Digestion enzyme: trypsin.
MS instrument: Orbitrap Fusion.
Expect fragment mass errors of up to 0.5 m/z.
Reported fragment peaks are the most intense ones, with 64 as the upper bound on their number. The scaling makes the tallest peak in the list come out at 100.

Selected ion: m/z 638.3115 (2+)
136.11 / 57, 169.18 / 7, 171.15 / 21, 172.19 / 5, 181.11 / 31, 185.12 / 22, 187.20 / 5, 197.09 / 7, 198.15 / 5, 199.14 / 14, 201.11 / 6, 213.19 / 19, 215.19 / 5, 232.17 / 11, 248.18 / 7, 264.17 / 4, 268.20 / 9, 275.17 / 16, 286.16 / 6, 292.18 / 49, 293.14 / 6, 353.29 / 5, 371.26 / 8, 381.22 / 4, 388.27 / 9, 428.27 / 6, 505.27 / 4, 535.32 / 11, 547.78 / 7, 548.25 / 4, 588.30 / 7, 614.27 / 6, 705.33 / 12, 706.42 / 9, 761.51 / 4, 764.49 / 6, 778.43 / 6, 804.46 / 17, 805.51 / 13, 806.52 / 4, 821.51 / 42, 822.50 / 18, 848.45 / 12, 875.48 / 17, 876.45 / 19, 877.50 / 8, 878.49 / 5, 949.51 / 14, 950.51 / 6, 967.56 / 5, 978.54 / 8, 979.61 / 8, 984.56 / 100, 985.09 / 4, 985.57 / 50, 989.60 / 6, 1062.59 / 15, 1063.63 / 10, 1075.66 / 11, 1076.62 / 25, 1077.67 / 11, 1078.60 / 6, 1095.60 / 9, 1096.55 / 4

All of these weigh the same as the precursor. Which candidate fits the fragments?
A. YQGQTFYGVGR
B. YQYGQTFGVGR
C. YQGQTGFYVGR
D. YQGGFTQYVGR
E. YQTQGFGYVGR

B, namely YQYGQTFGVGR.

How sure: very high
Fragment ions: 215.19 (y2-17), 232.17 (y2), 264.17 (a2), 268.20 (y5^2+), 275.17 (b2-17), 292.18 (b2), 371.26 (y4-17), 388.27 (y4), 535.32 (y5), 764.49 (y7), 804.46 (y8-17), 821.51 (y8), 822.50 (y8 isotope), 967.56 (y9-17), 984.56 (y9), 1095.60 (y10-17), 1096.55 (y10-17 isotope)